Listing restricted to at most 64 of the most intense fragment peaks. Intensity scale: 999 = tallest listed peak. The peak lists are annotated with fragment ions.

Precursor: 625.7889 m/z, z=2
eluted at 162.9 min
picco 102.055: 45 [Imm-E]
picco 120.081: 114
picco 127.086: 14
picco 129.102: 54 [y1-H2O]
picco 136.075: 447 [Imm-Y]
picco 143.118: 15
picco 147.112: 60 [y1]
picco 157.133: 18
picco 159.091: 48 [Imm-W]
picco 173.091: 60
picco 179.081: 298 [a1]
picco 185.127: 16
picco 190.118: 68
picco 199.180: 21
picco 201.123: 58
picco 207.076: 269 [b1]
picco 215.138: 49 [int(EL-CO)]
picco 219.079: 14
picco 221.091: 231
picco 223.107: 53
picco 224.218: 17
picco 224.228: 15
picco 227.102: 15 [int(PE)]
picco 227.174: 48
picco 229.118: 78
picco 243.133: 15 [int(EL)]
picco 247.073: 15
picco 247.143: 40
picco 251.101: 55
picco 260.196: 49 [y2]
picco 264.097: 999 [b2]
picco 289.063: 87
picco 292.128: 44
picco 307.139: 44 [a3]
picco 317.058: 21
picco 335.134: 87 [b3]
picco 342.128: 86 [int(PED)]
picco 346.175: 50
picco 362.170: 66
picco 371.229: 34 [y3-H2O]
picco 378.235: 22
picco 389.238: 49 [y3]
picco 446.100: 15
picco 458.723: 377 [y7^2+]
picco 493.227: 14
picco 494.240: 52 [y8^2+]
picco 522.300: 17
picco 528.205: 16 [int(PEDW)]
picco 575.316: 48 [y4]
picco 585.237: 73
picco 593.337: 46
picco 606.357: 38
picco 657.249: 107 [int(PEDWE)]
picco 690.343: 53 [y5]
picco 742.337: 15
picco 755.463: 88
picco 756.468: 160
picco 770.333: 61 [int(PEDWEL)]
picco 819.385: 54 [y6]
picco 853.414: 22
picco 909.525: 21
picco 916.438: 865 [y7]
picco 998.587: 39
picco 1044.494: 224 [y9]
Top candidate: [Carbamyl]-YGAPEDWELK
Posterior probability: 99%
Mods: carbamylation on the N-terminus; Matched intensity: 72%; Cleavages seen: 9 of 9; Source protein: Tubulin-specific chaperone E (TBCE, Q15813); Neutral mass: 1249.563 Da; Order taken from the database: none

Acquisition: Sample from Homo sapiens. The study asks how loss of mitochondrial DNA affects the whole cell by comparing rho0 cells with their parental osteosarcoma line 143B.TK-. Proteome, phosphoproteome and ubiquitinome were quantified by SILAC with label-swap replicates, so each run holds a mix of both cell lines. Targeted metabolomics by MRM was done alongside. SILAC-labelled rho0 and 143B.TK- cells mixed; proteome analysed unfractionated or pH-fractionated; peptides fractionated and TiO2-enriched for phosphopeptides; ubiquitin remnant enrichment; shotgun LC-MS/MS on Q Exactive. Sample details: material: cells; strain: 143B.TK- and its rho0 derivative (mixed); method: SILAC labelling, Q Exactive; silac mix: rho0 cells versus parental 143B.TK- cells; fraction: pH 3. The peptides result from digestion with trypsin. Fragmentation was carried out by HCD.